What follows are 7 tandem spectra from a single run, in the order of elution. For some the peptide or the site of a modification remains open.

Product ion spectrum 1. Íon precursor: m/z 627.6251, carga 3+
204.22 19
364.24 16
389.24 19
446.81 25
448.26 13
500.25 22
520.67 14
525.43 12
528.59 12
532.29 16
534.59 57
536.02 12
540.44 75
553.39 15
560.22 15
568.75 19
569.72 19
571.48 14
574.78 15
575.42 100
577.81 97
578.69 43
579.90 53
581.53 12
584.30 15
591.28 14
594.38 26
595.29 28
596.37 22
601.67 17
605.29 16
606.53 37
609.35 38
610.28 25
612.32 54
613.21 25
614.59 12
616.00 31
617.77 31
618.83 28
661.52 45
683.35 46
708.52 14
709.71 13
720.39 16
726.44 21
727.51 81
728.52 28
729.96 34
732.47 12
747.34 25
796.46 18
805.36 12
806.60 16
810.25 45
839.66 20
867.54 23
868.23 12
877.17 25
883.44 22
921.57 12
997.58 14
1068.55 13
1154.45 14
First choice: unidentified

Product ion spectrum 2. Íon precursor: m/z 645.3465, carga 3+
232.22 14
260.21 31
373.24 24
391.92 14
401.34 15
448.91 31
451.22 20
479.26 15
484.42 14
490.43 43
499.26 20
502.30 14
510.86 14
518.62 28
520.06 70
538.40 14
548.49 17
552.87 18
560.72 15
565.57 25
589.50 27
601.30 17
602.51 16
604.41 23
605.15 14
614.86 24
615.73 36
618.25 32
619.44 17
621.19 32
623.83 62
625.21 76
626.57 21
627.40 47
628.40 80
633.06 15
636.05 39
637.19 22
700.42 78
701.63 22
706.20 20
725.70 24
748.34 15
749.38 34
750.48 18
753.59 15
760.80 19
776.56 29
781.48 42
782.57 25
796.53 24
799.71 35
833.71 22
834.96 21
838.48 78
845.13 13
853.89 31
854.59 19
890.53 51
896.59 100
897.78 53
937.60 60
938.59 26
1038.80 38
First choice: VC(cam)LLH(cam)EKTPVSEHVTK
Certainty: less likely
Alternatives: VC(cam)LLHEK(cam)TPVSEHVTK (less likely); VC(cam)LLHE(cam)KTPVSEHVTK (less likely)
Localization is not certain.
Marked peaks for the leading candidate: 484.42 y4, 700.42 y6, 799.71 y7, 896.59 y8, 448.91 y8^2, 499.26 y9^2, 781.48 y13^2, 260.21 b2, 373.24 b3, 937.60 b7, 520.06 b8^2, 618.25 b10^2, 510.86 b8-H2O^2, 232.22 a2, 897.78 y8 13C, 938.59 b7 13C

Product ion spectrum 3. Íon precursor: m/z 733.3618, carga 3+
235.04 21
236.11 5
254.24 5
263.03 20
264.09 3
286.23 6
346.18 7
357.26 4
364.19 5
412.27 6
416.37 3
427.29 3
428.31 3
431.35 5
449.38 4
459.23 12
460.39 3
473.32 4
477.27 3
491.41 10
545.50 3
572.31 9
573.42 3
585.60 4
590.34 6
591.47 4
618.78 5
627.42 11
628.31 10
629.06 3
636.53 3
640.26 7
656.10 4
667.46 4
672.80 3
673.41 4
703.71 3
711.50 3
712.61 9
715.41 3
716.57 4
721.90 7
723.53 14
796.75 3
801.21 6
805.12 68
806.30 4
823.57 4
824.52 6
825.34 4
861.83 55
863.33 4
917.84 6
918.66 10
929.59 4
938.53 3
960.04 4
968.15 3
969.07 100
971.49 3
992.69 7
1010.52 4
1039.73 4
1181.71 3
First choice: YVTLIYTNYEN(deam)GKNDYVK
Certainty: more likely than not
Alternatives: YVTLIYTNYENGKN(deam)DYVK (less likely)
Localization is not certain.
Source protein: Glutathione S-transferase P 1 (Gstp1, P19157)
Marked peaks for the leading candidate: 938.53 y8, 672.80 y11^2, 723.53 y12^2, 805.12 y13^2, 861.83 y14^2, 263.03 b2, 364.19 b3, 477.27 b4, 590.34 b5, 346.18 b3-H2O, 459.23 b4-H2O, 572.31 b5-H2O, 235.04 a2, 460.39 b4-H2O 13C, 573.42 b5-H2O 13C

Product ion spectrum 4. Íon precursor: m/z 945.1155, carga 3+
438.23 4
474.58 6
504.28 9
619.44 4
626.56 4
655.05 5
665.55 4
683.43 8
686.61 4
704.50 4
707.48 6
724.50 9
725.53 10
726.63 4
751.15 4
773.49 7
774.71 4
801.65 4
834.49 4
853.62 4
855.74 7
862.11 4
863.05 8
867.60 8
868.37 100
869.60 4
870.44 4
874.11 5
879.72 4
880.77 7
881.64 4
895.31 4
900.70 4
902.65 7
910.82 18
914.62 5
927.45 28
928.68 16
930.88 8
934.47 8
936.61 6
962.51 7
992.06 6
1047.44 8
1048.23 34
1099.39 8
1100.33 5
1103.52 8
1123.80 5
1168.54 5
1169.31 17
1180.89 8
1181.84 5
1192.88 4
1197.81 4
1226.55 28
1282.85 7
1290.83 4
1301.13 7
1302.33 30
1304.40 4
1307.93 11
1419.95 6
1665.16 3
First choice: unassigned

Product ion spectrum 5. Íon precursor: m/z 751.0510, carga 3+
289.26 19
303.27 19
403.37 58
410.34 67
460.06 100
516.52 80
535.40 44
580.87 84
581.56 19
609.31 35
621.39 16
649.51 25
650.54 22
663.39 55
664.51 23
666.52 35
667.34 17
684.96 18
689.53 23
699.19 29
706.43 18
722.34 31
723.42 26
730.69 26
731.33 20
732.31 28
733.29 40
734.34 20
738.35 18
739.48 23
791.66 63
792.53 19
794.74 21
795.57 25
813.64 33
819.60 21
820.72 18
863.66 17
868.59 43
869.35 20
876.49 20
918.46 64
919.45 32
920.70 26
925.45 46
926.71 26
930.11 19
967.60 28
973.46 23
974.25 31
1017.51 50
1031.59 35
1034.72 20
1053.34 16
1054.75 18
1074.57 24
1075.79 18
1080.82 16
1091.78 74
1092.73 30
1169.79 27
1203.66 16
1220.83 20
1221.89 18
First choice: NSALEYQLLE(cam)IQKSNMQGK
Certainty: less likely
Alternatives: NSALEYQLLEIQK(cam)SNMQGK (less likely)
Localization is not certain.
Marked peaks for the leading candidate: 289.26 y5^2, 920.70 y8, 666.52 b11^2, 730.69 b12^2, 794.74 b13^2, 1053.34 b18^2

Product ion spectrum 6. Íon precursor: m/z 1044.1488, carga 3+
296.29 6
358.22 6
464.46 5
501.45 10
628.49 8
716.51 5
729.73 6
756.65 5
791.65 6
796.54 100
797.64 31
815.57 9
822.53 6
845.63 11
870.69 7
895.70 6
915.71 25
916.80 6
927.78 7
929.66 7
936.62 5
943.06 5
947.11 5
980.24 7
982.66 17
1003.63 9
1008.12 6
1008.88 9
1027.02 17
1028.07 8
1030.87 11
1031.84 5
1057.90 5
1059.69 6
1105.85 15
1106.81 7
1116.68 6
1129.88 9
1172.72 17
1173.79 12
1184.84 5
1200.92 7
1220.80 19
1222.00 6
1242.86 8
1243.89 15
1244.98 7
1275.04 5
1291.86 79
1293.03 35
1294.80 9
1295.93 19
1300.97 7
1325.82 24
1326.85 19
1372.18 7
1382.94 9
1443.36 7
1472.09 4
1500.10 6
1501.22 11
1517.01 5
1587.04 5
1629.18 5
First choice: unidentified

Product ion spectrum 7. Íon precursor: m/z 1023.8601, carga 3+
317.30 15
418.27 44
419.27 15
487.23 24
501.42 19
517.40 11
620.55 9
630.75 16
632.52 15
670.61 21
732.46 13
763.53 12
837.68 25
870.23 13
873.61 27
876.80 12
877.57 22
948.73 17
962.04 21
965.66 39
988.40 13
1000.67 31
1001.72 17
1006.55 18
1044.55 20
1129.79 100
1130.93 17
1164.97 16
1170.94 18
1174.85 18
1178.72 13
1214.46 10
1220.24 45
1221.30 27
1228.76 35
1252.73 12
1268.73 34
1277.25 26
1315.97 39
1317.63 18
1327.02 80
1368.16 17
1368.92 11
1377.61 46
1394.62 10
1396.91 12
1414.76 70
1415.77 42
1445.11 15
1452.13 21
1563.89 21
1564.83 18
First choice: not identified

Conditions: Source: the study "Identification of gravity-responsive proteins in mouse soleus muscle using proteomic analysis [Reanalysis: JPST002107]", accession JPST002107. Derived from Mus musculus. Recorded for this sample: strain: C57BL/6J; material: soleus muscle; treatment: spaceflight. The proteins had been digested by trypsin. Spectrometer: LTQ Orbitrap Elite. Fragments were measured at unit resolution, so match them within 0.5 m/z.